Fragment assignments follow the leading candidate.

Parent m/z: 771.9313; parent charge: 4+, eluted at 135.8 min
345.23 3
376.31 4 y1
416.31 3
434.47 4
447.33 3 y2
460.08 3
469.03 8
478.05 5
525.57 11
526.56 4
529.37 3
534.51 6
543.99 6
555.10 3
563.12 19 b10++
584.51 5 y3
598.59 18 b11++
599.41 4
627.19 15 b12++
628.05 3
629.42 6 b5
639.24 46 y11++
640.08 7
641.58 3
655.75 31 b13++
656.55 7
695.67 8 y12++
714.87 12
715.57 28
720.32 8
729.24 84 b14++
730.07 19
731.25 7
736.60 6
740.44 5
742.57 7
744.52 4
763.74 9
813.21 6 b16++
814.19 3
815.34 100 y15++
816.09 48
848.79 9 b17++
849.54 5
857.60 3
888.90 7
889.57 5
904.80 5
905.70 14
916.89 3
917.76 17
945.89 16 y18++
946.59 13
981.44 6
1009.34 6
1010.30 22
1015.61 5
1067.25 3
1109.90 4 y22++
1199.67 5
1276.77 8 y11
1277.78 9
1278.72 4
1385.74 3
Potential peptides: {"(tmt)-AGSLAHTSLGAGGFPAALPAGPAGELHAK(tmt)": 0.99}
Modified residues: a TMT 6/10/11-plex tag on the N-terminus and a TMT 6/10/11-plex tag on K29; Explained intensity: 50%; Bond coverage: 13 of 28; Protein match: Histone-lysine N-methyltransferase 2D (KMT2D, O14686); Residues: 2481-2509; Precursor neutral mass: 3083.696 Da; Residues whose order the peaks leave open: A1-A5, H6-T7, S8-G10, P15-A16, P19-L26

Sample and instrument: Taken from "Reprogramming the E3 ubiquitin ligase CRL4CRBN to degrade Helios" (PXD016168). Sample organism: Homo sapiens. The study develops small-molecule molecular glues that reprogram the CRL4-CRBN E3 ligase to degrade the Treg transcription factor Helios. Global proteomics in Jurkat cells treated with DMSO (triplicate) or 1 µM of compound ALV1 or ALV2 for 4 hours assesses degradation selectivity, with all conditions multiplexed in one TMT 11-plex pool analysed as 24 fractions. Urea lysis, reduction/alkylation, methanol/chloroform precipitation, LysC/trypsin digestion, TMT 11-plex labelling, high-pH reversed-phase fractionation into 24 pooled fractions; nanoLC 190 min gradient on Orbitrap Fusion Lumos. The sample: run type: fraction series; strain: Jurkat; material: cells; health: T-cell acute lymphoblastic leukemia cell line; time: 4 hours; tmt channels: vehicle (DMSO) x3, ALV1 1 µM, ALV2 1 µM; fraction: 8. Proteins were digested with trypsin. Acquisition details: instrument Orbitrap Fusion Lumos, fragmentation CID. Expect fragment mass errors of up to 0.5 m/z.